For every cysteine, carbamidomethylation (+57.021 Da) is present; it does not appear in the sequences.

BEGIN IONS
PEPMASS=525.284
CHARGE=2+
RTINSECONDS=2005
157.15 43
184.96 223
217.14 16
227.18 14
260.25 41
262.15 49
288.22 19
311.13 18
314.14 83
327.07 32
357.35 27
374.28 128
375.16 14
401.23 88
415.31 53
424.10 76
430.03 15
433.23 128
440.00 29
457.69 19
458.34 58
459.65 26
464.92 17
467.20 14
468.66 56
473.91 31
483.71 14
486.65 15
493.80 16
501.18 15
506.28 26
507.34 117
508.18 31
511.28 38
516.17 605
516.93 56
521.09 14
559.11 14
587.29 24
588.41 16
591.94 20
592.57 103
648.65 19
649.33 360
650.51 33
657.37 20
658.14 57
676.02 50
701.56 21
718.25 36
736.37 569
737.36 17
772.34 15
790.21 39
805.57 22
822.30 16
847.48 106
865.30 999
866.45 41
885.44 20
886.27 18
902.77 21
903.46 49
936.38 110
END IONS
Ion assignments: {"a2": 157.15, "b2": 184.96, "y2": 260.25, "b3": 314.14, "y3": 374.28, "y3 M+1": 375.16, "b4": 401.23, "y8^2": 433.23, "b5": 458.34, "b6-H2O": 511.28, "precursor-H2O^2": 516.17, "y5": 592.57, "y6": 649.33, "y6 M+1": 650.51, "y7-H2O": 718.25, "y7": 736.37, "y7 M+1": 737.36, "b8": 790.21, "y8-H2O": 847.48, "y8": 865.30, "y8 M+1": 866.45, "b9-H2O": 885.44, "b9": 903.46, "y9": 936.38}
What it could be:
#1 LAESGAFNLK (prob. 99%)
Molecular formula: C47H76N12O15
Monoisotopic mass: 1048.5553 Da
Bonds covered: 8 of 9
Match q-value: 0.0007
Order taken from the database: A6-F7

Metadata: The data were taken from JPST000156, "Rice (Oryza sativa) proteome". The analysed material came from Oryza sativa. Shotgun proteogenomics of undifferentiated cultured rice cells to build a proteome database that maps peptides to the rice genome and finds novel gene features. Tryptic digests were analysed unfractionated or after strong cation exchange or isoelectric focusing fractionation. Experimental condition: material: undifferentiated cultured cells; extract: tryptic digest; fraction: SCX flow-through. The enzyme used for digestion was trypsin. Recorded with CID fragmentation (instrument: LTQ Orbitrap). The fragment scans are low resolution (about ±0.5 m/z).